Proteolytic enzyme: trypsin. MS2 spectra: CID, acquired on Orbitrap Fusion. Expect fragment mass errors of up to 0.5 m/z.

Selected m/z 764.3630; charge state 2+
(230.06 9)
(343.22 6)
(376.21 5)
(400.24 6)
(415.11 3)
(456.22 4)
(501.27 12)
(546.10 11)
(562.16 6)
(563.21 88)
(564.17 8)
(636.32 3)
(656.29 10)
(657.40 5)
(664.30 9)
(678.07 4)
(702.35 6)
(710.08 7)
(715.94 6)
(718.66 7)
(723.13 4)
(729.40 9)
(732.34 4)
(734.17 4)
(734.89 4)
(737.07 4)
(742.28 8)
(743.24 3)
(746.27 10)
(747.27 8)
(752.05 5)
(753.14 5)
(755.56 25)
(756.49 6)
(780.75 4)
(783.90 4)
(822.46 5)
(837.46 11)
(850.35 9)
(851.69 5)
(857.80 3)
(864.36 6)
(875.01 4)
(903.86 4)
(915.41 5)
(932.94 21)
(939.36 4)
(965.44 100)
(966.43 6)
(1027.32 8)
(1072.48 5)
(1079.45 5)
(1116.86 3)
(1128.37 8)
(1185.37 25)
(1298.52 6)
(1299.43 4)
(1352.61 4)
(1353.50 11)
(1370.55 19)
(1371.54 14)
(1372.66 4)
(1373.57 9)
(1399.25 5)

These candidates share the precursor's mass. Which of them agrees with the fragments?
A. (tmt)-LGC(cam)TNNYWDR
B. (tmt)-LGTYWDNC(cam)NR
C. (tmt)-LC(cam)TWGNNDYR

B fits best. Ion matches (b and y): 6 for A, 14 for B and 3 for C.

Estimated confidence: 0.99
Fragment assignments:
b1	343.22
b2	400.24
b3	501.27
y4-NH3	546.10
y4	563.21
y4+i	564.17
a4	636.32
b4	664.30
precursor-H2O^2	755.56
a5	822.46
b5	850.35
y6	864.36
b6	965.44
b6+i	966.43
y7	1027.32
b7	1079.45
y8	1128.37
y9	1185.37
b9	1353.50